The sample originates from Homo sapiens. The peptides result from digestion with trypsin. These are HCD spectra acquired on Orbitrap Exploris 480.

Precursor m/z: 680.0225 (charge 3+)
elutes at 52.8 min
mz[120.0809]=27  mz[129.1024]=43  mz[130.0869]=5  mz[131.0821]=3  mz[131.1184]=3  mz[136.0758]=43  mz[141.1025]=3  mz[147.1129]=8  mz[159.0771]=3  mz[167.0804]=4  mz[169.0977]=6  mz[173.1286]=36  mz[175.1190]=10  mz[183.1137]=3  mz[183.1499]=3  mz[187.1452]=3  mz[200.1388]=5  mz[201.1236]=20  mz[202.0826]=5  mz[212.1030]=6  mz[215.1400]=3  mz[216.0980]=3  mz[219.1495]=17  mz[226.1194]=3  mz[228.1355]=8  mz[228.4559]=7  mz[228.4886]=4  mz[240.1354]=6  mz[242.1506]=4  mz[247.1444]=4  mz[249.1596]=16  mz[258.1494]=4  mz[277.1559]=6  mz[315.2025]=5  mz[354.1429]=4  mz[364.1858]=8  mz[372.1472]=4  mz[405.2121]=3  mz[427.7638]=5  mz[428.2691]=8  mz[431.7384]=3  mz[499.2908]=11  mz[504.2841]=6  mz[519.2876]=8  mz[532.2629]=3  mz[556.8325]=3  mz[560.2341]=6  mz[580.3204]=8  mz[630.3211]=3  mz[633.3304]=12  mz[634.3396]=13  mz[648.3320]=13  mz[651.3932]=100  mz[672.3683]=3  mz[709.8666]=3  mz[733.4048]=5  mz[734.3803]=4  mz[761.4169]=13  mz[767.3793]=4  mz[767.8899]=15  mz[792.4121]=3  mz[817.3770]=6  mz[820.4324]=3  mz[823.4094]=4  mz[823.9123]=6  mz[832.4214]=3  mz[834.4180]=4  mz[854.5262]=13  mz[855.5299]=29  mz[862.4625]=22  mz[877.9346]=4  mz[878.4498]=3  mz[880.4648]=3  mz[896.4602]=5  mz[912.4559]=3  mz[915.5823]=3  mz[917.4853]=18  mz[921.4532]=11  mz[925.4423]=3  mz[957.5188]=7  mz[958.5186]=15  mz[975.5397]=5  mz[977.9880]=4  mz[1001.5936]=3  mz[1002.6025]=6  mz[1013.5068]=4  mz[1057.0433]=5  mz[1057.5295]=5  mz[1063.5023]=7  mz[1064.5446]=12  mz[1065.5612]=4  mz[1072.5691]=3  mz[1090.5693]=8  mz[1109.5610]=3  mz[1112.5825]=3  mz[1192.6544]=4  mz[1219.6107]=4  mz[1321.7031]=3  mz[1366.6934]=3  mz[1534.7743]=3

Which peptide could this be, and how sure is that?
FVKEPAFEDITLESERK - firm, 99%

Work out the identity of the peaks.
y1	147.1129
y4	519.2876
y5	648.3320
y6	761.4169
y7	862.4625
y7++	431.7384
y8	975.5397
y9	1090.5693
y10	1219.6107
y11	1366.6934
y13	1534.7743
y13++	767.8899
y14++	832.4214
y15++	896.4602
b2	247.1444
b4	504.2841
b6	672.3683
b9	1063.5023
b9++	532.2629
y1-H2O	129.1024
y1-NH3	130.0869
y5-H2O	630.3211
y8-H2O	957.5188
y8-NH3	958.5186
y9-H2O	1072.5691
y14-H2O++	823.4094
y14-NH3++	823.9123
a2	219.1495
internal-PAFED	560.2341
immonium F	120.0809
Likely also present: TVYLQSALSSSTSAEKFPSPHPSPAK/4 at m/z 680.10, with b2 201.1236, y3 315.2025, b3 364.1858, y5 499.2908, y7 733.4048, y8 820.4324, y9 917.4853, y11 1192.6544